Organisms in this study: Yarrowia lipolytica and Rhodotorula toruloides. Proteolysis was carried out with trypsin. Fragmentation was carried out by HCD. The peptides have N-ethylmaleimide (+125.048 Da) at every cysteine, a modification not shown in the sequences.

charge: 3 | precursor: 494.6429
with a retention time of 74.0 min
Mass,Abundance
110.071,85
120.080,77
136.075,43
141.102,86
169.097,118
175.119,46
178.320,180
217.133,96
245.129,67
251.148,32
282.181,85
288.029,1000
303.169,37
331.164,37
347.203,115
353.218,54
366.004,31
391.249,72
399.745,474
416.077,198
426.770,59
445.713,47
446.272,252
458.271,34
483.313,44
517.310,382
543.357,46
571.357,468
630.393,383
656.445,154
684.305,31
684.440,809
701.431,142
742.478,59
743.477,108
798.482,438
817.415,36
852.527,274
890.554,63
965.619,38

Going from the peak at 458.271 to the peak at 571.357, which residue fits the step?
The peaks are 113.086 apart, matching leucine or isoleucine (L/I) with residue mass 113.084.

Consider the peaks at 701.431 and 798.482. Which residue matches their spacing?
Observed difference: 97.051. Matching residue: proline (P). Residue mass: 97.053.

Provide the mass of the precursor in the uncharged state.
That works out to 1480.907 Da: (m/z − 1.00728) × 3.

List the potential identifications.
{"RLTSLLPALAVATR": 0.99}

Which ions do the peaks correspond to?
141.102 [int PA-CO], 169.097 [int PA], 175.119 [y1], 282.181 [int LPA], 347.203 [y3], 353.218 [int PALA], 391.249 [b7++], 399.745 [y8++], 426.770 [b8++], 446.272 [y4], 458.271 [b4], 483.313 [b9++], 517.310 [y5], 543.357 [a5], 571.357 [b5], 630.393 [y6], 656.445 [a6], 684.440 [b6], 701.431 [y7], 798.482 [y8], 852.527 [b8], 965.619 [b9]